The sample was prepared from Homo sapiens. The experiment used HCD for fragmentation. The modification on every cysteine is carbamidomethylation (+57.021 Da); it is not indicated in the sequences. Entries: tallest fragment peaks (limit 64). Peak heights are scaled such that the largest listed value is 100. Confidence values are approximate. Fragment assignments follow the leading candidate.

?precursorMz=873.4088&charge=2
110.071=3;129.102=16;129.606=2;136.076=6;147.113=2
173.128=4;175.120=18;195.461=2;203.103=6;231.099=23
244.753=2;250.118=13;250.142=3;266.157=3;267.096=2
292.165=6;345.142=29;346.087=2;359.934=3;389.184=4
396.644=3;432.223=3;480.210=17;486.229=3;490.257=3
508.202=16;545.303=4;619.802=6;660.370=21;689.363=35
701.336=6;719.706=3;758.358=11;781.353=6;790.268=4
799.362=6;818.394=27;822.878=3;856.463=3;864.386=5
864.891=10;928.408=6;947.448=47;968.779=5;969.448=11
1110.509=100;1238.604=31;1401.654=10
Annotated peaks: {"175.120": "y1", "432.223": "y3", "545.303": "y4", "689.363": "y6", "818.394": "y7", "947.448": "y8", "1110.509": "y9", "1238.604": "y10", "619.802": "y10++", "1401.654": "y11", "701.336": "y11++", "758.358": "y12++", "822.878": "y13++", "231.099": "b2", "345.142": "b3", "508.202": "b4", "799.362": "b6", "928.408": "b7", "781.353": "b6-H2O", "203.103": "a2", "480.210": "a4", "864.386": "prec-H2O++", "864.891": "prec-NH3++", "292.165": "int. YK", "136.076": "imm. Y"}
Leading candidate: TENYKYEEGSLQER, 0.99
PTMs: none
Calculated monoisotopic mass: 1744.7904 Da
Precursor mass error: +7.2 ppm
Matched intensity: 79%
Protein's organism: Homo sapiens
Measured neutral mass: 1744.803 Da